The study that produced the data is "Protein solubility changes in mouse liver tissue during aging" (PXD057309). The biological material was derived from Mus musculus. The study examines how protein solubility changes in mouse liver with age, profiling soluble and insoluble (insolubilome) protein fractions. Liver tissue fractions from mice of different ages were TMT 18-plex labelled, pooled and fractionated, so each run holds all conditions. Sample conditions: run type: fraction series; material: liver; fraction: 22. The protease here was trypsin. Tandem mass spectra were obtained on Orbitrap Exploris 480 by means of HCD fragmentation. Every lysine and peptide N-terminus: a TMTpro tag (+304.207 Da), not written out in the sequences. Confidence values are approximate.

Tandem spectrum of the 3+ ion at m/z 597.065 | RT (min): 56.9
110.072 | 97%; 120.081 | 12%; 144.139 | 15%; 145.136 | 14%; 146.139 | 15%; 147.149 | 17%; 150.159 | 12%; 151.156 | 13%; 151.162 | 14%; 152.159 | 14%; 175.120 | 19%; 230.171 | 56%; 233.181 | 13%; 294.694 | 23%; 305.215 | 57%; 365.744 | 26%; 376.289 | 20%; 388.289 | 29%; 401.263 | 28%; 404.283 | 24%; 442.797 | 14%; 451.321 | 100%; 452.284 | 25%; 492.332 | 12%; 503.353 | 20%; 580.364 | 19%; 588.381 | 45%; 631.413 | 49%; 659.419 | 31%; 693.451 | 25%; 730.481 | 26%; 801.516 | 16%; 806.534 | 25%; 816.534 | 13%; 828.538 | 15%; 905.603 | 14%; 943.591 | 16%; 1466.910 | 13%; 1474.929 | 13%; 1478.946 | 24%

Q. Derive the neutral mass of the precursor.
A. Mass (neutral) 1788.173 Da, computed as (m/z − 1.00728) × 3.

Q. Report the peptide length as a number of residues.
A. Residue count: 7.

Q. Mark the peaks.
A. 451.32 y1 | 580.36 y2 | 693.45 y3 | 806.53 y4 | 905.60 y5 | 452.28 b1 | 442.80 b2++ | 492.33 b3++ | 120.08 imm. F | 305.22 intact tag

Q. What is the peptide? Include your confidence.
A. FKVLLEK, probability 0.99